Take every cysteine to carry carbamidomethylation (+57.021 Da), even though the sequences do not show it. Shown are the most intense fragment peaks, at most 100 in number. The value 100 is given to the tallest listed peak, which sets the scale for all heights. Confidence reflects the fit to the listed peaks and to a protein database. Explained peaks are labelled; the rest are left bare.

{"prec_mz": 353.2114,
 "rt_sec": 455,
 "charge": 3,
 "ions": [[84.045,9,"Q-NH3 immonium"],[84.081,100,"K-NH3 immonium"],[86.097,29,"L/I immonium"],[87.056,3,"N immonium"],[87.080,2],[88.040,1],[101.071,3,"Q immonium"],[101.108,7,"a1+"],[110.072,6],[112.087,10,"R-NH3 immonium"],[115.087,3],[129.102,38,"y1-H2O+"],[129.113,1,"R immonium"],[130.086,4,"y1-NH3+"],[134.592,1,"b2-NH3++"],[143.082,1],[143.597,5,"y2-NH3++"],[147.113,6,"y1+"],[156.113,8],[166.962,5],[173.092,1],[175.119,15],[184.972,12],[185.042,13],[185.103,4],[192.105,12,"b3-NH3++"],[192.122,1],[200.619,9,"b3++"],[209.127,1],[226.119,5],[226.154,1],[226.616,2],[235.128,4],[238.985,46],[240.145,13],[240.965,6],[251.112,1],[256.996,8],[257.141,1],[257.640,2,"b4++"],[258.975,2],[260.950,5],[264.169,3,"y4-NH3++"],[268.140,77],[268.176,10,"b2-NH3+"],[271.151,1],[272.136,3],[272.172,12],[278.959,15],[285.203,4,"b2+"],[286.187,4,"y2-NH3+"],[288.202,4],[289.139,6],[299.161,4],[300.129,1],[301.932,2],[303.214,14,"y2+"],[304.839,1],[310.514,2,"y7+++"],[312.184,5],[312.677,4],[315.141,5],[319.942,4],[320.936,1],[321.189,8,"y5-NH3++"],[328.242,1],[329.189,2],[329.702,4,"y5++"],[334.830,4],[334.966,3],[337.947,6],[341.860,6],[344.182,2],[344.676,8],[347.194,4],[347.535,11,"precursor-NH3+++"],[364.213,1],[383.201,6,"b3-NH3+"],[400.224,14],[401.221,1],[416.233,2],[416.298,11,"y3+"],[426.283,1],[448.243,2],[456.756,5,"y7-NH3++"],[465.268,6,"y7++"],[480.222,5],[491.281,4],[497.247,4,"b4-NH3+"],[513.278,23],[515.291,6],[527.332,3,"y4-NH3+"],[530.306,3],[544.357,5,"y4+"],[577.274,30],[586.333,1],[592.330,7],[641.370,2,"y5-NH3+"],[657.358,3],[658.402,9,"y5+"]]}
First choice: KRN[Deamidated]NQIRK [high]
Chemical formula: C43H80N18O13
Calculated mass: 1056.6152 Da
Bond coverage: 7 of 7
Protein: Small ribosomal subunit protein eS1 (RPS3A, P61247)
Position in protein: 145-152
Taxon: Homo sapiens
Precursor neutral mass: 1056.612 Da

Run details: Taxon: Homo sapiens. Sample details: material: high-grade serous ovarian tumour tissue; clinical group: high-grade serous ovarian cancer. The sample was digested using trypsin. Which fragmentation method? HCD.